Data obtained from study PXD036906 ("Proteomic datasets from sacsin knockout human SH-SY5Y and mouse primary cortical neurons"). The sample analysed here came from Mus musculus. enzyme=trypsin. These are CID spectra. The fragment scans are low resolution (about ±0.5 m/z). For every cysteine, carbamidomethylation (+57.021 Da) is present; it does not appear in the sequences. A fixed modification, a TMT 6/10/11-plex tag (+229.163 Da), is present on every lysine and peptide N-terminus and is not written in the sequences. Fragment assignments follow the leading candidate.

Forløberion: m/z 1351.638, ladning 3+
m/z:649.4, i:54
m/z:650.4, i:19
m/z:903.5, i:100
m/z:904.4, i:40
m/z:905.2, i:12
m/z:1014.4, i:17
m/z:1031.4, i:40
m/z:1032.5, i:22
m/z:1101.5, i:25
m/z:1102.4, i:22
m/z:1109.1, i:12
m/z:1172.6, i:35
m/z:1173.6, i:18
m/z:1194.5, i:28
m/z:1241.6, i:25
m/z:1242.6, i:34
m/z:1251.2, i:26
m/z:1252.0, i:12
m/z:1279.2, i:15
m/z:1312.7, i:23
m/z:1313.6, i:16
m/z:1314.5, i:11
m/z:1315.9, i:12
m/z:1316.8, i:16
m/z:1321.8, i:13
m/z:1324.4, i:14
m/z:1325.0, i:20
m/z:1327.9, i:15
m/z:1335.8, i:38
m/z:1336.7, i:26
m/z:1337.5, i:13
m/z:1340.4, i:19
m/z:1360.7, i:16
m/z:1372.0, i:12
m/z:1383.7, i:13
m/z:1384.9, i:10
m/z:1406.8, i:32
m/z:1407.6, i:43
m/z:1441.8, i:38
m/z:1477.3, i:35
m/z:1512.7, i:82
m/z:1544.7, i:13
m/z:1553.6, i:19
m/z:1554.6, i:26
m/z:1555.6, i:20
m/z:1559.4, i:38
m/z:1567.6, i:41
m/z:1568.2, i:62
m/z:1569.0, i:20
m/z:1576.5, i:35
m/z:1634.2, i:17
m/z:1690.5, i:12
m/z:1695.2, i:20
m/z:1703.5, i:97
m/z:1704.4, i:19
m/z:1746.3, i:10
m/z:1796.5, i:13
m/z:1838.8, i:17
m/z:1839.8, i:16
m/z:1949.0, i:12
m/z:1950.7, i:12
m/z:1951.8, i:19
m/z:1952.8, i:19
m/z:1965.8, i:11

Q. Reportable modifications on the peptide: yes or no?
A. Negative.

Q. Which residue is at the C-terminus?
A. Residue: lysine (K).

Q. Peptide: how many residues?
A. Residues: 31.

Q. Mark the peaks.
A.
649.4	y3
1014.4	y6
1101.5	y7
1172.6	y8
1553.6	y11
903.5	b6
1031.4	b7
1241.6	b9
1312.7	b10
1383.7	b11
1194.5	b19++
1324.4	b21++
1335.8	y20++ or y9
1406.8	y22++ or y10
650.4	y3 isotope
904.4	b6 isotope
1032.5	b7 isotope
1102.4	y7 isotope
1173.6	y8 isotope
1313.6	b10 isotope
1384.9	b11 isotope

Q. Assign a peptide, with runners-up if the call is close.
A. TSEQLDQPIAACCFNHNGNIFAYASSYDWSK (99%)